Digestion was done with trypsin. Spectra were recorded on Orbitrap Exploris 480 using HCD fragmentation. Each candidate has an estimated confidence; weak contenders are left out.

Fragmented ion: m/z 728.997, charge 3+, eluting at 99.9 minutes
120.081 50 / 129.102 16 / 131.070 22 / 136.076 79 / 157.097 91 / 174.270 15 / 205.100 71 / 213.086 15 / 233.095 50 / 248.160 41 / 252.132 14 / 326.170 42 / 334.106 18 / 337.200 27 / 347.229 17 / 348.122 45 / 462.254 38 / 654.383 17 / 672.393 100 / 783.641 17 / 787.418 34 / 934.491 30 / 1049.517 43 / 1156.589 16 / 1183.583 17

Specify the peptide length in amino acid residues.
It has 19 residues.

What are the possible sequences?
TMDPATQNNYDFDPLDVTK (99%)

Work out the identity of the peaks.
248.160 [y2] | 347.229 [y3] | 462.254 [y4] | 672.393 [y6] | 787.418 [y7] | 934.491 [y8] | 1049.517 [y9] | 233.095 [b2] | 348.122 [b3] | 129.102 [y1-H2O] | 654.383 [y6-H2O] | 205.100 [a2] | 213.086 [internal-DP] | 326.170 [internal-DPL] | 120.081 [imm(F)] | 136.076 [imm(Y)]

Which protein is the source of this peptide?
Catalase (AXG93_3415s1390, A0A176WER9), residues 338 to 356; number of other genes with the same peptide: 1.

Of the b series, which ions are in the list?
b2 and b3.

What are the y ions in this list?
y2, y3, y4, y6, y7, y8 and y9.

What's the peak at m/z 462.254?
That's y4 at m/z 462.254, in other words the last 4 residues (DVTK), charge 1+.